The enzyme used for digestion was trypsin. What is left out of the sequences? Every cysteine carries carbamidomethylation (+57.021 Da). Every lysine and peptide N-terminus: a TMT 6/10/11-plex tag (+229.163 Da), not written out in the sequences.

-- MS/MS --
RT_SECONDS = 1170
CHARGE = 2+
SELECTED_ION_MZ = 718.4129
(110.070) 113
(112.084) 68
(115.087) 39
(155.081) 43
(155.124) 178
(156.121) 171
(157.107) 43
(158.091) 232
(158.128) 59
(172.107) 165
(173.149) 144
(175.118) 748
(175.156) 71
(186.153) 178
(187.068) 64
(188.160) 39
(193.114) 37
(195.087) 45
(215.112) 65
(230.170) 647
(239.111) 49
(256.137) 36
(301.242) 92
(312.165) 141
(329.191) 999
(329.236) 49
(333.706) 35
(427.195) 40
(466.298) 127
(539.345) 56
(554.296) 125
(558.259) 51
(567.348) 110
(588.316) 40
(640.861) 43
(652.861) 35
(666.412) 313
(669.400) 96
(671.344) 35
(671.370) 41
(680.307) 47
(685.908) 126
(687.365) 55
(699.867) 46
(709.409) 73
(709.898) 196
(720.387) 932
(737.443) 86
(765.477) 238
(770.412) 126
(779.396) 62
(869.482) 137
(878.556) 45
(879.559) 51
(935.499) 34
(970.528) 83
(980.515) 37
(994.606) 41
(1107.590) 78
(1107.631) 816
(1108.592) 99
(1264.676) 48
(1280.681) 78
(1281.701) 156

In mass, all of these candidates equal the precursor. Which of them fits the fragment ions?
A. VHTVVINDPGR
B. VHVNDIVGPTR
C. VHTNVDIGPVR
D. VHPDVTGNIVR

VHTVVINDPGR, option A.

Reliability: 0.99
Fragment assignments: {"immonium H": 110.070, "int PG": 155.081, "y1-H2O": 157.107, "y1-NH3": 158.091, "y1": 175.118, "y2-NH3": 215.112, "cleaved tag": 230.170, "int HT": 239.111, "a1": 301.242, "y3-NH3": 312.165, "y3": 329.191, "b1": 329.236, "y4-NH3": 427.195, "b2": 466.298, "a3": 539.345, "y10++": 554.296, "y5": 558.259, "b3": 567.348, "b4": 666.412, "y6": 671.344, "parent-H2O++": 709.409, "parent-NH3++": 709.898, "b5": 765.477, "y7": 770.412, "y8": 869.482, "b6": 878.556, "y9": 970.528, "y10": 1107.590, "b8": 1107.631, "y10 isotope": 1108.592}